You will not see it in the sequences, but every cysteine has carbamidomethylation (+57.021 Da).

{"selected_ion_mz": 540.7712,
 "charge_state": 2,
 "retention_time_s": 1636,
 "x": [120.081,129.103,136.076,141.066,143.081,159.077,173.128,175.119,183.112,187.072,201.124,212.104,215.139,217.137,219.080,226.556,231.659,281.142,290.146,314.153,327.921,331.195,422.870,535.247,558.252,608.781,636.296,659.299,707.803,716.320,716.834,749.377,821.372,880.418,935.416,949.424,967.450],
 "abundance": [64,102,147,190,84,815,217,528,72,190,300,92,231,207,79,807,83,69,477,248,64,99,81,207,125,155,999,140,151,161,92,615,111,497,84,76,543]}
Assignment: ISMITSSGER [0.99]
Modified residues: none; Chemical formula: C43H77N13O17S; Calculated mass: 1079.5281 Da; Intensity explained: 60%; Bonds covered: 6 of 9; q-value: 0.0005; Source protein: 1,4-alpha-glucan-branching enzyme (FOMPIDRAFT_61895, S8F0M0); Stretches of unproven order: S6-E9
What each peak is: 159.077 -> internal-GE-CO; 173.128 -> a2; 175.119 -> y1; 183.112 -> b2-H2O; 187.072 -> internal-GE; 201.124 -> b2; 215.139 -> internal-IT; 219.080 -> internal-SM; 314.153 -> b3-H2O; 535.247 -> y5; 636.296 -> y6; 749.377 -> y7; 880.418 -> y8; 967.450 -> y9

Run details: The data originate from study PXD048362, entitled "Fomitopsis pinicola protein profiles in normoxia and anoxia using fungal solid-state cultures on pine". The sample derives from Fomitopsis pinicola. Digest: trypsin. Measured on Orbitrap Exploris 480.